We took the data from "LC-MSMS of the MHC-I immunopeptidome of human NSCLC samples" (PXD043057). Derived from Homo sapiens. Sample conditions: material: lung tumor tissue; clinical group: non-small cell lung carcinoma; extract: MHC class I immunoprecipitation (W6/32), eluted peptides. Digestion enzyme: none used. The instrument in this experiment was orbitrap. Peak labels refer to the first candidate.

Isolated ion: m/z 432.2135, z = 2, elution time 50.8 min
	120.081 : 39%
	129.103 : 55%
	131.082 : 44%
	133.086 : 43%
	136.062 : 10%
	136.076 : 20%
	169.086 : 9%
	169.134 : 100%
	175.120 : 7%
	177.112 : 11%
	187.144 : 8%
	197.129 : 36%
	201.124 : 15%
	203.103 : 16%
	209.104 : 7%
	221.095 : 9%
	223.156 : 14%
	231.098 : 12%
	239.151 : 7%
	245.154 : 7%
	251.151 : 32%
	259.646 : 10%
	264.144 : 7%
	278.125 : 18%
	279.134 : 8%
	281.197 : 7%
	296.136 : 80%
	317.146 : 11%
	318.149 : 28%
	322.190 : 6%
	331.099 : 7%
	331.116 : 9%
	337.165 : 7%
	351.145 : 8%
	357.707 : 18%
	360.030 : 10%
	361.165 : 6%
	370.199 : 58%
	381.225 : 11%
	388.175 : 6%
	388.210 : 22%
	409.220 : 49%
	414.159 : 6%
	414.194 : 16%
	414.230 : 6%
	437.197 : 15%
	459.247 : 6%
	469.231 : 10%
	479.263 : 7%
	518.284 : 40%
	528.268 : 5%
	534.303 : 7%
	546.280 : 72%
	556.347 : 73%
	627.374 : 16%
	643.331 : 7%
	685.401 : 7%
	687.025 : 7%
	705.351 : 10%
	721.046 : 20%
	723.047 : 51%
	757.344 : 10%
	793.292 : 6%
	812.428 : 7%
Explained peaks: b3 = 296.136; b5 = 546.280; b4 = 409.220; a2 = 131.082; a5 = 518.284; y3 = 318.149; internal HIH = 388.210; b3-H2O = 278.125; y4-H2O = 437.197; a4 = 381.225; y6 = 705.351; y2 = 221.095; b6 = 643.331; internal AHIH = 459.247; internal AHI = 322.190; b5-H2O = 528.268
Sequences that fit: {"SAHIHPVC": "99%"}
Calculated mass: 862.4120 Da
Precursor mass error: +0.6 ppm
Bond coverage: 5 of 7
Protein: Retinoblastoma-binding protein 5 (RBBP5, Q15291)
Protein positions: 63-70
Organism: Homo sapiens
Precursor neutral mass: 862.412 Da
Residues the ladder does not order: S1-A2, V7-C8